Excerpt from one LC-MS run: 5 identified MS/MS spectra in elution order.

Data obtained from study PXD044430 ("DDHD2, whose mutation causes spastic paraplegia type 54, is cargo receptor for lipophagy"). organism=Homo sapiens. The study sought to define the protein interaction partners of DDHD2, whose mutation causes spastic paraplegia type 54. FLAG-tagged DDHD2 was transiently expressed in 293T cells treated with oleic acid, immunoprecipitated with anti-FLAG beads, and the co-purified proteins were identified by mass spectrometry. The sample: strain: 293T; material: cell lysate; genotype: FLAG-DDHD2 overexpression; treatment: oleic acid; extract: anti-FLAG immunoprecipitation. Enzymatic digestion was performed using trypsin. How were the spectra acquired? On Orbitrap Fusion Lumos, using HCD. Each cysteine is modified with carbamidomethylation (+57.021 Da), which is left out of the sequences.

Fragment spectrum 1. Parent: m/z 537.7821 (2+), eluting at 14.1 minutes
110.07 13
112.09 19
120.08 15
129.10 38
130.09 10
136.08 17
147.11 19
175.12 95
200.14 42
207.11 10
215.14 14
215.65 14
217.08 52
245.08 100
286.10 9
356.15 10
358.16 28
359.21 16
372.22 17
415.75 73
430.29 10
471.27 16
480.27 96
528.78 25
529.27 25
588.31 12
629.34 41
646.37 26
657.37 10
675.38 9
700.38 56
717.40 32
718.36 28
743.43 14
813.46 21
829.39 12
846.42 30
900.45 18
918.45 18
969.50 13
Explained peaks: 112.09: R-NH3 immonium, 175.12: y1, 217.08: a2, 245.08: b2, 358.16: b3, 359.21: y6²⁺, 415.75: y7²⁺, 430.29: y3, 471.27: y8-H2O²⁺, 480.27: y8²⁺, 528.78: precursor-H2O²⁺, 529.27: precursor-NH3²⁺, 629.34: y5-NH3, 646.37: y5, 700.38: y6-NH3, 717.40: y6, 813.46: y7-NH3, 900.45: b8
Best hit: DELASEVRR
Match confidence: almost certain
Explained intensity: 67%; Source protein: Triacylglycerol hydrolase DDHD2 (DDHD2, O94830); Residues: 104-112

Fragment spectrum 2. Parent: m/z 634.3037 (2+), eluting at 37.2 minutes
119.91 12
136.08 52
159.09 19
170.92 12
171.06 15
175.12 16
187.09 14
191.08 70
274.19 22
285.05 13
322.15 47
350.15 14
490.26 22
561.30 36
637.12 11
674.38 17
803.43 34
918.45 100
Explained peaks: 136.08: Y immonium, 159.09: W immonium, 175.12: y1, 274.19: y2, 322.15: a2, 350.15: b2, 490.26: y4, 561.30: y5, 674.38: y6, 803.43: y7, 918.45: y8
Best hit: YWDELASEVR
Match confidence: almost certain
Explained intensity: 72%; Source protein: Triacylglycerol hydrolase DDHD2 (DDHD2, O94830); Residues: 102-111

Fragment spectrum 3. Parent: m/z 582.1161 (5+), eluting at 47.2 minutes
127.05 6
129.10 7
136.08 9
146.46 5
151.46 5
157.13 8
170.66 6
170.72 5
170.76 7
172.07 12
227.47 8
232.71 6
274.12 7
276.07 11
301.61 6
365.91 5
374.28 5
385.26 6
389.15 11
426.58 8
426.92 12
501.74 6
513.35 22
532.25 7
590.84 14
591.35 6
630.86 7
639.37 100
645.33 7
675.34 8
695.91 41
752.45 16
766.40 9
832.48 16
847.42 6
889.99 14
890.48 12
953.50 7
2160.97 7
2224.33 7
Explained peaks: 172.07: b2, 274.12: int. CI, 276.07: int. DC, 385.26: y3, 389.15: int. LDC, 426.58: y11³⁺, 513.35: y4, 590.84: y10²⁺, 630.86: y11-NH3²⁺, 639.37: y11²⁺, 695.91: y12²⁺, 752.45: y13²⁺, 832.48: y14²⁺, 889.99: y15²⁺
Best hit: GNASGTTLLEALDCILPPTRPTDKPLR
Match confidence: highly likely
Explained intensity: 61%

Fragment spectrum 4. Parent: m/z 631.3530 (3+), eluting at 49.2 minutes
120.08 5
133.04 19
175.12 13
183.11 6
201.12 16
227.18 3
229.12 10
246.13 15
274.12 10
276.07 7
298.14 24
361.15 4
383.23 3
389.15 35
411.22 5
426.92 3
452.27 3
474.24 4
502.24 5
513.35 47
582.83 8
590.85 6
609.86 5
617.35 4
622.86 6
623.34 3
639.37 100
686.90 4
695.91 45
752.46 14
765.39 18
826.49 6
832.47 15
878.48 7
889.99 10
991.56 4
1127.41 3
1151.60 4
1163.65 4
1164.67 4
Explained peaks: 133.04: C(cam) immonium, 175.12: y1, 201.12: a2, 227.18: int. IL, 229.12: b2, 246.13: int. CI-CO, 274.12: int. CI, 276.07: int. DC, 361.15: a3, 389.15: b3, 452.27: int. PPTR, 474.24: a4, 502.24: b4, 513.35: y4, 590.85: y10²⁺, 639.37: y11²⁺, 686.90: y12-H2O²⁺, 695.91: y12²⁺, 752.46: y13²⁺, 826.49: y7, 832.47: y14²⁺, 889.99: y15²⁺, 1163.65: y10-NH3
Best hit: LDCILPPTRPTDKPLR
Match confidence: almost certain
Explained intensity: 78%

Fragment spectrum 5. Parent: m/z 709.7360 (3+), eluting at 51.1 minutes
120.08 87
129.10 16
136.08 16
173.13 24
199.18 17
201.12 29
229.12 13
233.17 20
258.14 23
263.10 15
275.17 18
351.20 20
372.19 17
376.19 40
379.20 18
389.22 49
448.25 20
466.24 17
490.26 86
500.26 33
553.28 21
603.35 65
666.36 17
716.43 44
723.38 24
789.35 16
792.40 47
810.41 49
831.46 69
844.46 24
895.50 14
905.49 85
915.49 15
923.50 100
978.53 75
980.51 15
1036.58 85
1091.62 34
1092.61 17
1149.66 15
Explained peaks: 120.08: F immonium, 129.10: y1-H2O, 173.13: a2, 201.12: b2, 229.12: int. DI, 258.14: y2-NH3, 263.10: int. FD, 275.17: y2, 372.19: y3-NH3, 376.19: int. LFD, 389.22: y3, 466.24: b5, 490.26: y4, 553.28: b6, 603.35: y5, 666.36: b7, 716.43: y6, 723.38: b8, 792.40: b9-H2O, 810.41: b9, 831.46: y7, 895.50: a10, 905.49: b10-H2O, 923.50: b10, 978.53: y8, 1036.58: b11, 1091.62: y9, 1149.66: b12
Best hit: SIAGHSLGSLILFDILTNQK
Match confidence: almost certain
Explained intensity: 84%; Source protein: Triacylglycerol hydrolase DDHD2 (DDHD2, O94830); Residues: 346-365